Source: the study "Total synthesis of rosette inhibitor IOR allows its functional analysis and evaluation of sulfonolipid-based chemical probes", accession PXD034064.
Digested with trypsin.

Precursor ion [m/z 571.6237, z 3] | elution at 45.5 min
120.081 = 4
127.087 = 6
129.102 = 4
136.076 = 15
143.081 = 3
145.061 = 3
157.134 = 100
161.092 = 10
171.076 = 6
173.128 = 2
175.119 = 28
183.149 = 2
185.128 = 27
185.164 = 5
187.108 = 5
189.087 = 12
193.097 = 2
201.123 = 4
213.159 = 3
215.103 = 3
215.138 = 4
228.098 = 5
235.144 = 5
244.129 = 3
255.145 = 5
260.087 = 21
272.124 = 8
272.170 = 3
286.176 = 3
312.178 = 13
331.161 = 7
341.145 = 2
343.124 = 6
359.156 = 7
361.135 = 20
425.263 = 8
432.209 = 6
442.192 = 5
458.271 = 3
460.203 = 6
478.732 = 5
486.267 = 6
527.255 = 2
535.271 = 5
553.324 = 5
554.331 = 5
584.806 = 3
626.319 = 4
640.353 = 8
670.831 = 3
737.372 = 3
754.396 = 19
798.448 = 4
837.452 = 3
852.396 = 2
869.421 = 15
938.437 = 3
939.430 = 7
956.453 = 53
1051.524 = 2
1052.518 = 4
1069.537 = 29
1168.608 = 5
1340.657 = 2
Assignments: 175.119: y1+; 312.178: y2+; 425.263: y3+; 553.324: y4+; 640.353: y5+; 754.396: y6+; 869.421: y7+; 956.453: y8+; 478.732: y8++; 1069.537: y9+; 535.271: y9++; 1168.608: y10+; 584.806: y10++; 1340.657: y12+; 670.831: y12++; 185.128: b2+; 286.176: b3+; 737.372: y6-NH3+; 852.396: y7-NH3+; 938.437: y8-H2O+; 939.430: y8-NH3+; 1051.524: y9-H2O+; 1052.518: y9-NH3+; 626.319: b7-H2O+; 157.134: a2+; 145.061: SG internal; 161.092: TS-CO internal; 171.076: TS-H2O internal; 173.128: LS-CO internal; 185.164: VL-CO internal; 187.108: DV-CO internal; 189.087: TS internal; 201.123: LS internal; 213.159: VL internal; 215.103: DV internal; 215.138: IT internal; 260.087: SGD internal; 272.124: GDV internal; 359.156: SGDV internal; 361.135: TSGD internal
Rank 1: AITSGDVLSDNSQLHR (prob. 99%)
Formula: C70H117N23O27 | Theoretical neutral mass: 1711.8489 Da | Bonds covered: 13 of 15 | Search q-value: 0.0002 | Protein's organism: Salpingoeca rosetta | Order not fixed by the main ion series: A1-I2, G5-D6